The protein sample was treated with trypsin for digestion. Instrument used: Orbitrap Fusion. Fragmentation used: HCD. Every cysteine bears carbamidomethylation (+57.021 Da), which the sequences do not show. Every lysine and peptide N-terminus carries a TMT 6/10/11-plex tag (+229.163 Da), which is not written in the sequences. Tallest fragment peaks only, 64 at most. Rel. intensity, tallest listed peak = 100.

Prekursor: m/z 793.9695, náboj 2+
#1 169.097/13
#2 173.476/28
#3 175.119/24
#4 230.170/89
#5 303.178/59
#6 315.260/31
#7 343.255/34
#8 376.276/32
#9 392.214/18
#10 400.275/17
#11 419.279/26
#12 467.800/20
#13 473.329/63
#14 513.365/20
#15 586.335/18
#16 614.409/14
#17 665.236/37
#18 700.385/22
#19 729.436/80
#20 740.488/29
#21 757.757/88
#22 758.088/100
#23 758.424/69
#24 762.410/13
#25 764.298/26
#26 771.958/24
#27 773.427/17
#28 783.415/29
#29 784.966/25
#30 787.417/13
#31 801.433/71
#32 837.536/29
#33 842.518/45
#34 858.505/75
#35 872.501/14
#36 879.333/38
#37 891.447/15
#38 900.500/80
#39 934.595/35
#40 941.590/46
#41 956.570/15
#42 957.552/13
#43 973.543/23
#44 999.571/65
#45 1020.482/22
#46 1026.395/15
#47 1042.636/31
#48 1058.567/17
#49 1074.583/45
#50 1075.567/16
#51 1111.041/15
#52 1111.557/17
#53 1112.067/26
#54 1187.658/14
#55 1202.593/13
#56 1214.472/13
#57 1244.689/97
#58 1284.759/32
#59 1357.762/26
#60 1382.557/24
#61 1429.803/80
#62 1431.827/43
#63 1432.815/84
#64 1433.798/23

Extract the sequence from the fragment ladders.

The neutral mass of the precursor (m/z 793.9695, 2+) is 1585.924 Da.

y ladder from the C-terminus, baseline water + proton = 19.018:
y1 175.119: +156.101 = R
y2 303.178: +128.059 = Q
y? 858.505: +555.327 = an unassigned stretch
y? 973.543: +115.038 = D
y? 1074.583: +101.040 = T
y? 1187.658: +113.075 = L/I
y? 1244.689: +57.031 = G
What remains between the final y ion and the whole peptide (MH+)? 342.24 = L/I with the terminal +229.16

b ions in order from the N-terminus, measured from a proton (1.007):
b1 343.255: +342.248 = L/I with the terminal +229.16
b2 400.275: +57.020 = G
b3 513.365: +113.090 = L/I
b4 614.409: +101.044 = T
b5 729.436: +115.027 = D
b6 842.518: +113.082 = L/I
b7 941.590: +99.072 = V
b8 1042.636: +101.046 = T
b10 1284.759: +242.123 = possibly E + L/I (order not shown)
MH+ - H2O - last b ion: 284.16 = possibly Q + R (order not shown)

What the steps support is LGLTDLVT(242.123 Da)QR; they leave the rest open. Any L could be I.

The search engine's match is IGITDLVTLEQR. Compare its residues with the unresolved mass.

LE weighs 242.127, for the gap of 242.123.
Its calculated mass is 1585.924 Da, and the precursor gives 1585.924.

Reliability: secure
Peak identities: 175.119 (y(1)+) | 303.178 (y(2)+) | 858.505 (y(7)+) | 973.543 (y(8)+) | 1074.583 (y(9)+) | 1187.658 (y(10)+) | 1244.689 (y(11)+) | 343.255 (b(1)+) | 400.275 (b(2)+) | 513.365 (b(3)+) | 614.409 (b(4)+) | 729.436 (b(5)+) | 842.518 (b(6)+) | 941.590 (b(7)+) | 1042.636 (b(8)+) | 1284.759 (b(10)+) | 315.260 (a(1)+) | 784.966 (prec-H2O++) | 230.170 (whole tag)